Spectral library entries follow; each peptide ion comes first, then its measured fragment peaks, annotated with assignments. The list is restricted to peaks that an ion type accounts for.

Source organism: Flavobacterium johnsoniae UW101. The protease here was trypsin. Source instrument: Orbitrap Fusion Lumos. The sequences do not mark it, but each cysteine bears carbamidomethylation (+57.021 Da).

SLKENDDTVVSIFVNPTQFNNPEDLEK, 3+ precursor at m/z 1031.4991
171.112	69	internal PT-CO
173.127	183	a2
199.107	95	internal PT
201.122	168	b2
212.102	154	internal NP
219.148	144	internal FV-CO
247.143	94	internal FV
258.143	162	y2-H2O
276.154	99	y2
309.155	150	internal PTQ-H2O
327.165	167	internal PTQ
342.128	310	internal PED
348.190	93	internal SIF
361.185	117	internal FVN
389.238	147	y3
452.205	68	b8²⁺
455.211	99	internal PEDL
458.259	70	b4
492.733	91	b9-H2O²⁺
504.264	184	y4
584.253	152	internal PEDLE
585.783	132	b11-H2O²⁺
588.274	86	internal PTQFN
687.328	88	b6
702.316	134	internal PTQFNN
712.348	123	y6-H2O
730.358	999	y6
784.343	82	b7-H2O
785.334	78	b7-NH3
802.354	314	b7
844.399	257	y7
885.390	220	b8-H2O
903.401	364	b8
958.442	343	y8
974.469	73	a9
984.458	169	b9-H2O
1002.468	423	b9
1083.523	67	b10-H2O
1084.523	83	b10-H2O M+1
1101.535	159	b10
1105.510	414	y9
1170.557	387	b11-H2O
1188.567	165	b11
1216.545	146	y10-NH3
1233.568	129	y10
1283.639	69	b12-H2O
1301.646	131	b12
1334.615	122	y11
1413.665	76	y12-H2O
1414.646	118	y12-NH3
1431.666	469	y12
1545.706	166	y13
How sure: near certain, 99%

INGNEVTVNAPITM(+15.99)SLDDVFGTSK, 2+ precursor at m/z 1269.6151
228.133	258	b2
234.143	240	y2
285.154	228	b3
301.113	381	internal GNE
392.213	432	y4
415.155	608	internal NGNE
511.213	275	b5-NH3
539.280	850	y5
627.306	269	b6
638.346	514	y6
735.361	252	y7-H2O
753.373	585	y7
868.398	307	y8
981.480	350	y9
1068.514	579	y10
1151.550	286	y11-CH4SO
1252.599	433	y12-CH4SO
1316.601	318	y12
1462.724	999	y14-CH4SO
1526.728	788	y14
How sure: near certain, 99%

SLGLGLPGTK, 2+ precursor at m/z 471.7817
129.101	104	y1-H2O
130.085	36	y1-NH3
143.117	72	internal LG-CO
147.112	74	y1
155.081	17	internal PG
171.112	28	internal LG
173.127	999	a2
201.122	211	b2
228.133	60	internal GLG
230.149	29	a3
248.159	52	y2
256.128	53	internal PGT
258.143	193	b3
287.170	37	y3-H2O
305.180	23	y3
325.185	17	internal GLPG
341.216	22	internal LGLG
384.222	97	y4-H2O
402.232	812	y4
515.317	27	y5
572.336	224	y6
685.419	64	y7
724.432	25	y8-H2O
742.440	514	y8
How sure: near certain, 99%

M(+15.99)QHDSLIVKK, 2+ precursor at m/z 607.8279
129.101	999	y1-H2O
130.085	164	y1-NH3
147.112	322	y1
212.102	76	b2-CH4SO
228.169	186	internal VK
253.092	36	internal HD
257.195	117	y2-H2O
258.180	40	y2-NH3
259.073	58	b2-NH3
275.206	453	y2
276.099	116	b2
314.206	28	internal SLI
349.160	48	b3-CH4SO
374.274	212	y3
413.158	103	b3
429.232	41	internal DSLI
453.207	47	internal HDSL
464.187	44	b4-CH4SO
470.282	287	y8²⁺
487.358	54	y4
525.306	47	y9-H2O²⁺
525.799	44	y9-NH3²⁺
528.184	132	b4
575.829	335	precursor-CH4SO²⁺
598.822	45	precursor-H2O²⁺
599.320	64	precursor-NH3²⁺
615.215	113	b5
664.299	76	b6-CH4SO
687.472	144	y6
700.304	90	a6
710.288	155	b6-H2O
728.298	382	b6
777.384	174	b7-CH4SO
802.498	258	y7
813.386	74	a7
823.370	34	b7-H2O
841.382	579	b7
876.452	161	b8-CH4SO
912.455	48	a8
921.542	46	y8-H2O
922.441	30	b8-H2O
923.428	32	b8-NH3
939.555	430	y8
940.449	350	b8
1067.614	38	y9
1068.542	34	b9
How sure: near certain, 99%

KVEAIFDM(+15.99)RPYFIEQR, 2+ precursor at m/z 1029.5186
158.091	13	y1-NH3
175.118	98	y1
200.175	12	a2
286.149	30	y2-NH3
300.154	20	internal VEA
303.176	241	y2
339.201	17	b3-H2O
357.212	15	b3
400.254	16	a4
408.190	14	internal PYF
428.248	31	b4
432.218	17	y3
513.337	44	a5
541.331	41	b5
545.301	19	y4
596.314	253	y9-CH4SO²⁺
628.313	57	y9²⁺
660.404	22	a6
688.400	17	b6
692.368	25	y5
803.424	95	b7
935.459	19	y7-NH3
950.466	41	b8
952.482	217	y7
997.522	999	precursor-CH4SO²⁺
1020.514	13	precursor-H2O²⁺
1021.012	24	precursor-NH3²⁺
1042.560	45	b9-CH4SO
1091.553	22	y8-NH3
1191.618	98	y9-CH4SO
1255.612	15	y9
1562.819	14	b13-CH4SO
1691.864	104	b14-CH4SO
1819.922	24	b15-CH4SO
How sure: near certain, 99%